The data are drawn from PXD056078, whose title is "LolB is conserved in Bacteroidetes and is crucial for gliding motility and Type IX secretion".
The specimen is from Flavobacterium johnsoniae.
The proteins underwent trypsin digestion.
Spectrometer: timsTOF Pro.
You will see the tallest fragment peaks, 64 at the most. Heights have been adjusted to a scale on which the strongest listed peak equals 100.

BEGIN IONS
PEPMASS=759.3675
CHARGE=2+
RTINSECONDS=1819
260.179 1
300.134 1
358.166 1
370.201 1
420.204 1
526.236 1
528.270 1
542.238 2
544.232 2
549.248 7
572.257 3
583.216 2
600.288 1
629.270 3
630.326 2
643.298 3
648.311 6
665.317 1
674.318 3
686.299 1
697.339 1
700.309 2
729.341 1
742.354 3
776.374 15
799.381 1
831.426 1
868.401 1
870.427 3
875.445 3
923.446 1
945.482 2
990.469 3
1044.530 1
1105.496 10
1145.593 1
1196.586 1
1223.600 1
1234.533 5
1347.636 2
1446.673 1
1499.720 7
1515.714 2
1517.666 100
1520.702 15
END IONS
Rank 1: AVIEDDVQVENMR 99%
Molecular formula: C62H104N18O24S
Theoretical neutral mass: 1516.7192 Da
Species: Flavobacterium johnsoniae
Observed mass: 1516.720 Da
Residues the ladder does not order: N11-R13
Ion assignments:
y3	420.204
y4	549.248
y5	648.311
y6	776.374
y7	875.445
y8	990.469
y9	1105.496
y10	1234.533
y11	1347.636
y11++	674.318
y12	1446.673
b5	528.270
b6	643.298
b7	742.354
b8	870.427
y11-H2O++	665.317